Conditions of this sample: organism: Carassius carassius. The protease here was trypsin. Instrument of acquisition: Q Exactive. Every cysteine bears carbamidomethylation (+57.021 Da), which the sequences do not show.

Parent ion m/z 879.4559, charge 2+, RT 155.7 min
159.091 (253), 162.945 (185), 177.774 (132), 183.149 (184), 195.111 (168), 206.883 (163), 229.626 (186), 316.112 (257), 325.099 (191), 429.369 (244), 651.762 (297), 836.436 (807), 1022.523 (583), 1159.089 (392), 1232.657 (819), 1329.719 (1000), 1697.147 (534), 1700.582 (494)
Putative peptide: EGELPPLWWQFVTR
Estimated probability: 90%
PTMs: none | Explained intensity: 56% | Precursor neutral mass: 1756.897 Da | Order taken from the database: E1-E3, P6-L7, W9-R14
Peak labels: y10 = 1329.719 | y9 = 1232.657 | y6 = 836.436 | y7 = 1022.523 | b3 = 316.112 | imm(W) = 159.091 | int(PP) = 195.111